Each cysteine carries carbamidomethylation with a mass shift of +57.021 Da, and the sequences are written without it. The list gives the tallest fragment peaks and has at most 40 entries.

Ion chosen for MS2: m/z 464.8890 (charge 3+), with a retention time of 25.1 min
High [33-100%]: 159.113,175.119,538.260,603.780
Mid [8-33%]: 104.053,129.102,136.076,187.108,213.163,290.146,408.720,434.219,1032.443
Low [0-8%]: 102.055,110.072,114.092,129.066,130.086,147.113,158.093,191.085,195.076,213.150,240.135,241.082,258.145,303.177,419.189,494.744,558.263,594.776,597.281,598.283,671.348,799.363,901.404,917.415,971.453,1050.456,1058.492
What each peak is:
- 175.12: y1
- 290.15: y2
- 419.19: y3
- 408.72: y6^2
- 494.74: y8^2
- 538.26: y9^2
- 603.78: y10^2
- 187.11: b2
- 158.09: y1-NH3
- 558.26: y4-NH3
- 671.35: y5-NH3
- 971.45: y8-NH3
- 1058.49: y9-NH3
- 594.78: y10-H2O^2
- 159.11: a2
- 102.06: E immonium
- 104.05: M immonium
Best candidate: SVMSGDQLREDR [0.99]
PTMs: none; Formula: C54H93N19O22S; Calculated mass: 1391.6463 Da; Share of listed intensity explained: 68%; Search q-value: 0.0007; From protein: GTPase-activating protein and VPS9 domain-containing protein 1 (GAPVD1, Q14C86); Protein positions: 423-434; Species: Homo sapiens

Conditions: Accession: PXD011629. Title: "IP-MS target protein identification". Recorded for this sample: material: SDS-PAGE gel band of immunoprecipitate; treatment: immunoprecipitation with monoclonal antibody; extract: antibody pull-down, in-gel digest. The digest was prepared with trypsin. The peptide ions were fragmented by HCD.